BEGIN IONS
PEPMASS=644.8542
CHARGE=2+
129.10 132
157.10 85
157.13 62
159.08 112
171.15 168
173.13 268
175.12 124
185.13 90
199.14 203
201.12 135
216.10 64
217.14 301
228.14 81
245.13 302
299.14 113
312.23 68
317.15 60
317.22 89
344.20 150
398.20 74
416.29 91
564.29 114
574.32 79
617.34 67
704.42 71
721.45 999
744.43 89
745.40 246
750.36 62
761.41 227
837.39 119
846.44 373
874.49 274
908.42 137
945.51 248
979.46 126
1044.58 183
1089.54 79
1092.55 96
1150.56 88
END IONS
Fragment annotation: 175.12 = y1 +R, 617.34 = y6, 745.40 = y8 +GA, 846.44 = y9 +T, 945.51 = y10 +V, 1044.58 = y11 +V, 245.13 = b2 +MI, 344.20 = b3 +V, 217.14 = a2, 312.23 = int. IVV
First choice: MIVVTGATGNIGR - 99%
Modifications: none
Formula: C54H97N17O17S
Calculated monoisotopic mass: 1287.6969 Da
Intensity explained: 32%
Bond coverage: 6 of 12
Source protein: NAD(P)H azoreductase (azoB3, A0ABY3Z1D2)
Location: 1-13
Protein's organism: Streptomyces rimosus
Observed mass: 1287.694 Da
Residues the ladder does not order: M1-I2, G6-A7, T8-G12

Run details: Sampled organism(s): Streptomyces rimosus subsp. rimosus. Conditions of this sample: material: cells. Protease for the digest: trypsin. Instrument | Q Exactive HF. These are deconvoluted peaks, so an ion of higher charge, the precursor included, can appear at its 1+ m/z.